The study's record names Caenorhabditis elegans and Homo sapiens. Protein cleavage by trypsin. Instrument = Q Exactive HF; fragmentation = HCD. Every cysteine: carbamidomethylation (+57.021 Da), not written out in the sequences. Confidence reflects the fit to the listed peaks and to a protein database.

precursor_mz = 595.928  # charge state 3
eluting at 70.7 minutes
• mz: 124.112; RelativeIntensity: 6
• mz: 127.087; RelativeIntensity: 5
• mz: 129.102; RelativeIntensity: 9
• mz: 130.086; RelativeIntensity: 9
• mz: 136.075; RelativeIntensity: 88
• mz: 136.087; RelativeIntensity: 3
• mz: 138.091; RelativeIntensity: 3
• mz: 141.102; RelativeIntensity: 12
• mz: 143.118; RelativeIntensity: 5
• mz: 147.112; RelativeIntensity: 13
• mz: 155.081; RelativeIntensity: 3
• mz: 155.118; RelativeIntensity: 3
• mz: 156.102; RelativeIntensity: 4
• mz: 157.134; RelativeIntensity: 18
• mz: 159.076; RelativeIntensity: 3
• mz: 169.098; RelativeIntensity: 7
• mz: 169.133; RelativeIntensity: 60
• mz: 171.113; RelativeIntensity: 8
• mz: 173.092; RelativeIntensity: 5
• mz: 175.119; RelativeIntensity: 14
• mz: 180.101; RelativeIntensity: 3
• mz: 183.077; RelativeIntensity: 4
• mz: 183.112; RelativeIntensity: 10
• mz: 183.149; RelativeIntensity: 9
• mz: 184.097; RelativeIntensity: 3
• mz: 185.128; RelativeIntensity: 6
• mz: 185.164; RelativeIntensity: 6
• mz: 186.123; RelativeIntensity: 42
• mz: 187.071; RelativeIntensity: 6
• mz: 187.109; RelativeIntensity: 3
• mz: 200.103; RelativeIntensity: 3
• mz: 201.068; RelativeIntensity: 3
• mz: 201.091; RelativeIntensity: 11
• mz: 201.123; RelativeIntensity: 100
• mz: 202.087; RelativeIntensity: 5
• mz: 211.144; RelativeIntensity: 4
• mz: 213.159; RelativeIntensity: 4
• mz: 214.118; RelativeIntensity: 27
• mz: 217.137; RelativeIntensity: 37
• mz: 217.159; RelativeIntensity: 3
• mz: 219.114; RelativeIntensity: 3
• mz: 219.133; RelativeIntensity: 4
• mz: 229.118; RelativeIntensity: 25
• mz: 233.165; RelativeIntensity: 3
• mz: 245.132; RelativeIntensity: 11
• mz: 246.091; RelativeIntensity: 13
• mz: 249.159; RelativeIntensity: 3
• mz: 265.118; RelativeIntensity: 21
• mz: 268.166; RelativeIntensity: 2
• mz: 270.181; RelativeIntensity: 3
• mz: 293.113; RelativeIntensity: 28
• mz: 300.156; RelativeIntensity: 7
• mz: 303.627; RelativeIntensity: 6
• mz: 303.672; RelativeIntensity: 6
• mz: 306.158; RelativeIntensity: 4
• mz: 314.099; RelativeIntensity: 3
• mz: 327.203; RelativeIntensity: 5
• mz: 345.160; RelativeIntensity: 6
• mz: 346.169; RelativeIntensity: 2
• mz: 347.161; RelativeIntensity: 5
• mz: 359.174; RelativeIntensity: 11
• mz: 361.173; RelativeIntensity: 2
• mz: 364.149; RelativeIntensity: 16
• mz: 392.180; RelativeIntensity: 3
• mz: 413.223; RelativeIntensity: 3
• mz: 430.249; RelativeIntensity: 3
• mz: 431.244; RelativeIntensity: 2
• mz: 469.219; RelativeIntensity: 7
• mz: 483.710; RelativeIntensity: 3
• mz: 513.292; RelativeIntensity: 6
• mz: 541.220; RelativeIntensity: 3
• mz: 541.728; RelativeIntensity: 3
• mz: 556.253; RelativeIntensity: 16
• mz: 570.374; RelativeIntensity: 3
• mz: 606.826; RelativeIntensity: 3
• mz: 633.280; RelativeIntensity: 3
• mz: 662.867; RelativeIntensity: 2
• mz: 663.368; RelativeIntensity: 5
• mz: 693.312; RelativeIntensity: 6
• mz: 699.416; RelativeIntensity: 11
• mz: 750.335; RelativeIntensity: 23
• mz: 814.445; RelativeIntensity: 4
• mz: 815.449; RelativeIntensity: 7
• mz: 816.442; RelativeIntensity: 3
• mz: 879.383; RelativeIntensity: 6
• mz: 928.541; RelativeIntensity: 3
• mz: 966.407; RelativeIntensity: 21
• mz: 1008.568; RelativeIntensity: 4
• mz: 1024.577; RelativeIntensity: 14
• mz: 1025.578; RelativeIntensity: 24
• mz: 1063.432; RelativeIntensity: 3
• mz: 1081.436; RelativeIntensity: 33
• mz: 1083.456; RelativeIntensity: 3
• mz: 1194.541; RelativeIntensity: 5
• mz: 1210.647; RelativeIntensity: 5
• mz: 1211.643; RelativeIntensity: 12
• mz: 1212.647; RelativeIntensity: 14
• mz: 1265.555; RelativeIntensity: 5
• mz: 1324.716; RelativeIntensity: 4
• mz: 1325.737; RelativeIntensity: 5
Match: DLYEAIDSEGHSYMR 99%
Elemental formula: C76H112N20O28S
Calculated mass: 1784.7676 Da
Matched intensity: 38%
Bonds covered: 12 of 14
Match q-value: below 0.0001
Observed mass: 1784.762 Da
Assigned peaks: 175.119 y1, 306.158 y2, 469.219 y3, 556.253 y4, 693.312 y5, 347.161 y5++, 750.335 y6, 879.383 y7, 966.407 y8, 483.710 y8++, 1081.436 y9, 541.220 y9++, 1265.555 y11, 633.280 y11++, 229.118 b2, 392.180 b3, 1063.432 y9-H2O, 201.123 a2, 300.156 internal AID, 364.149 internal YEA, 136.075 imm. Y